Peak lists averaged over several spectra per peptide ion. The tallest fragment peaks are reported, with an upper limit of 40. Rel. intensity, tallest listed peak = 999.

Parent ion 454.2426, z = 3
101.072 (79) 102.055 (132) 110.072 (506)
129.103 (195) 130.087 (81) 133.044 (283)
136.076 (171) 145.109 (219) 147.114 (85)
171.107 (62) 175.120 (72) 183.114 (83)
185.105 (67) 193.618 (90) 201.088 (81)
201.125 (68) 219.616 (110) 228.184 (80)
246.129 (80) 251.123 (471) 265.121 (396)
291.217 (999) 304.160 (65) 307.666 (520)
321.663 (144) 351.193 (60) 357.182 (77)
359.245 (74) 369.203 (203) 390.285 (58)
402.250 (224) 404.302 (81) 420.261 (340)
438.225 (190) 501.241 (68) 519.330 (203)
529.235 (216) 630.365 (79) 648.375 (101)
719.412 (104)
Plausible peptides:
- [+144.1021]-SHC[+57.0215]IAEVEK[+144.1021] (prob. 99%)
Modifications: an iTRAQ 4-plex tag on the N-terminus, carbamidomethylation on C3 and an iTRAQ 4-plex tag on K9
Matched intensity: 62%
Cleavages seen: 7 of 8
Stretches of unproven order: S1-H2
Peak labels: {"291.217": "y1", "110.072": "Imm-H", "265.121": "b3^2", "420.261": "y2", "133.044": "Imm-C(cam)", "402.250": "y2-H2O", "145.109": "intact tag", "529.235": "b3", "369.203": "b2", "519.330": "y3", "321.663": "b4^2", "102.055": "Imm-E", "719.412": "y5", "648.375": "y4", "201.088": "internal-AE", "630.365": "y4-H2O", "357.182": "b5^2", "501.241": "a3", "185.105": "b2^2", "351.193": "b2-H2O"}

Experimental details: Sampled organism(s): Plasmodium falciparum. Peptides were fragmented with HCD.